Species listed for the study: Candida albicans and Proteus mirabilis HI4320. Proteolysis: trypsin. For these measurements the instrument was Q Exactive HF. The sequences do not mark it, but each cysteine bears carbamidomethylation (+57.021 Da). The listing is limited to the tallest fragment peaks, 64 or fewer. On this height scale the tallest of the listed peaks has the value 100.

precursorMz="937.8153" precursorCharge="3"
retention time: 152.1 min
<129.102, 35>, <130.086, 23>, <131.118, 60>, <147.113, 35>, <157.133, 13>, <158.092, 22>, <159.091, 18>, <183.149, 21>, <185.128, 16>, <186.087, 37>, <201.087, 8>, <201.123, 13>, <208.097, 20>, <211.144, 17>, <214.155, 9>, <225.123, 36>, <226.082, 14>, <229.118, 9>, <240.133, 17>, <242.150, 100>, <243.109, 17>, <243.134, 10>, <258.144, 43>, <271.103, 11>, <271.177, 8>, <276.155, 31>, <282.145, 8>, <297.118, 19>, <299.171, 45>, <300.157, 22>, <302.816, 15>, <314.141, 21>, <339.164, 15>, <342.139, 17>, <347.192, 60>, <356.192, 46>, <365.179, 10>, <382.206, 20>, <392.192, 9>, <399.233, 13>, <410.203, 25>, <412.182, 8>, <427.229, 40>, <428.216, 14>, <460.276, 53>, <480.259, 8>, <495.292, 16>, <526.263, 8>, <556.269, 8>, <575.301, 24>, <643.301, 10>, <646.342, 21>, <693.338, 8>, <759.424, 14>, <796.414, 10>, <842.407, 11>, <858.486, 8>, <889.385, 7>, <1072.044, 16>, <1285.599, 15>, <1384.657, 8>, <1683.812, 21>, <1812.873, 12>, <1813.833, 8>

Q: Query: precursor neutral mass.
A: 2810.424 Da. Working: subtract the proton mass 1.00728 from the m/z, then multiply by 3.

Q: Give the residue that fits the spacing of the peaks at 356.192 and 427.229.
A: The spacing comes out at 71.037. That corresponds to alanine (A), residue mass 71.037.

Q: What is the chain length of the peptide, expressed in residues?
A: 24 residues long.

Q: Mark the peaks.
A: 147.113 = y1, 276.155 = y2, 347.192 = y3, 460.276 = y4, 575.301 = y5, 646.342 = y6, 759.424 = y7, 858.486 = y8, 1072.044 = y18++, 242.150 = b2, 356.192 = b3, 427.229 = b4, 129.102 = y1-H2O, 130.086 = y1-NH3, 258.144 = y2-H2O, 225.123 = b2-NH3, 339.164 = b3-NH3, 410.203 = b4-NH3, 214.155 = a2, 399.233 = a4, 157.133 = int(AI-CO), 158.092 = int(NA-CO), 183.149 = int(PL-CO), 185.128 = int(AI), 186.087 = int(NA), 201.087 = int(AE), 201.123 = int(DI-CO), 211.144 = int(PL), 229.118 = int(DI), 243.109 = int(QN), 243.134 = int(IE), 299.171 = int(NAI), 300.157 = int(LAD), 428.216 = int(NAIE), 526.263 = int(EPLW), 796.414 = int(PLWENR), 159.091 = W immonium

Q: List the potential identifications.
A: LQNAIEPLWENRPNYDVLADIAEK (near certain)